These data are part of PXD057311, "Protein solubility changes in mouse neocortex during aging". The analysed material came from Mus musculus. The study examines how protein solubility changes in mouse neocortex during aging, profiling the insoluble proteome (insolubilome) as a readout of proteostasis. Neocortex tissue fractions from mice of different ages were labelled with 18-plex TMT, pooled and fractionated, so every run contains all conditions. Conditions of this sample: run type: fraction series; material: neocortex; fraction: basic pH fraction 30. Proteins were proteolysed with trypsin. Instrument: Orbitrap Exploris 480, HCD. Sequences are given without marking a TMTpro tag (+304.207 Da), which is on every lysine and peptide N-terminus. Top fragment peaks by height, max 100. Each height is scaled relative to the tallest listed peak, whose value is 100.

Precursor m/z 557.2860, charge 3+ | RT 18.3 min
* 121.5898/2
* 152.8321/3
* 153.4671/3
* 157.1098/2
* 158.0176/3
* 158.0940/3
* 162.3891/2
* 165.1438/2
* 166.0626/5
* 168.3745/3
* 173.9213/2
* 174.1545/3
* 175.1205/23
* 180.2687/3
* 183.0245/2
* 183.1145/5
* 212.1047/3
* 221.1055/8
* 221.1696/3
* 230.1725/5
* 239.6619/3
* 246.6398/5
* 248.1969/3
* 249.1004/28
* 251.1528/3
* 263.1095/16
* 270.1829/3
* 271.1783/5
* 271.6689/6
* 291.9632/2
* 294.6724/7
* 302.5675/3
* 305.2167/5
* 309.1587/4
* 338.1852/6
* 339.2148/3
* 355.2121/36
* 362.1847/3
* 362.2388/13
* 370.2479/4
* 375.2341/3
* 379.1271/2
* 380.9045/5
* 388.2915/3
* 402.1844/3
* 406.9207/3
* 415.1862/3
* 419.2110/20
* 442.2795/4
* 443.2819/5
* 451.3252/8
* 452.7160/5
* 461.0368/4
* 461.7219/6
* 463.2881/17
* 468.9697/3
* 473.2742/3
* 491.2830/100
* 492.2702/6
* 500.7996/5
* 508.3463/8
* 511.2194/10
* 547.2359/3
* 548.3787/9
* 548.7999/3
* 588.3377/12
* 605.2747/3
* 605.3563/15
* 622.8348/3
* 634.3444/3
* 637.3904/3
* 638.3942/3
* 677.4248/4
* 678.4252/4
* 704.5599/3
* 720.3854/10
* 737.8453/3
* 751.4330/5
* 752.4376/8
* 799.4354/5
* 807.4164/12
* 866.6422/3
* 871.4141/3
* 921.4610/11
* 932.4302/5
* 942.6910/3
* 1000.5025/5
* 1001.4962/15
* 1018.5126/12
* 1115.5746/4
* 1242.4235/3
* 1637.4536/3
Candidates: {"GEPPNSDLHPM[Oxidation]R": "almost certain"}
Molecular formula: C64[13C]7H113N19[15N]2O23S | Backbone bonds with an ion: 7 of 11 | From protein: Serine/threonine-protein kinase 25 (Stk25, Q9Z2W1) | Protein positions: 211-222 | Species: Mus musculus | Order not shown by the fragments: P4-N5, S6-D7, L8-H9, P10-M11
Ions assigned:
157.11	y1-18
158.09	y1-17
175.12	y1
305.22	intact tag
309.16	int(PPN)
355.21	y3-64
362.24	b1
402.18	y3-17
419.21	y3
463.29	a2
473.27	b2-18
491.28	b2
492.27	y4-64
511.22	int(PPNSD)
588.34	b3
605.36	y5-64
720.39	y6-64
799.44	b5
807.42	y7-64
871.41	y7
921.46	y8-64
1001.50	b7
1018.51	y9-64
1115.57	y10-64